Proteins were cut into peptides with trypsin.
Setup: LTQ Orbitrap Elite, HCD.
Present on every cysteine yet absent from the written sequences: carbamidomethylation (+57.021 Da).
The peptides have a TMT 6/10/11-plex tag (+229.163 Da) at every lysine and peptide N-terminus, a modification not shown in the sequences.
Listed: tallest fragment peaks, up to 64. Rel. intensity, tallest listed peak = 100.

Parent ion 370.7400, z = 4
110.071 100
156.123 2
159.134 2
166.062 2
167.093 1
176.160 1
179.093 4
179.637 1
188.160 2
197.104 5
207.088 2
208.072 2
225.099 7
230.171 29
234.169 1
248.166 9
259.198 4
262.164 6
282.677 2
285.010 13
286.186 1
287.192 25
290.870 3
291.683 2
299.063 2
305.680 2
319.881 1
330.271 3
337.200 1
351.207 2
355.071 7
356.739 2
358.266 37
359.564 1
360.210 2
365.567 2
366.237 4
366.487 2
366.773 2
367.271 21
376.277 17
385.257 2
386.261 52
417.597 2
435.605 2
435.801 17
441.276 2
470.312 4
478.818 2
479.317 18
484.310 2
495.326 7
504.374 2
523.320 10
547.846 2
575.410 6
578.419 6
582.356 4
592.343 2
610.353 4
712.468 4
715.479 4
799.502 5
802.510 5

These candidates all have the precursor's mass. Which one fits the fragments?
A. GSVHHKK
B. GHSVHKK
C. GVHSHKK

C
In terms of matched b and y ions, the counts are 7 for A, 7 for B and 14 for C.

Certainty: 0.99
Annotation:
H immonium: 110.07
b2: 386.26
a2: 358.27
whole tag: 230.17
b1: 287.19
y2(2+): 367.27
y4(2+): 479.32
y1: 376.28
y3(2+): 435.80
b3: 523.32
a3: 495.33
internal-HS: 225.10
b3(2+): 262.16
internal-HS-CO: 197.10
b4: 610.35
p-H2O(4+): 366.24
a4: 582.36
a1: 259.20
y4-H2O(2+): 470.31
y3(3+): 290.87
b4-H2O: 592.34
p-NH3(4+): 366.49
y5(2+): 547.85
b4(2+): 305.68
internal-HS-H2O: 207.09
y5(3+): 365.57
y4(3+): 319.88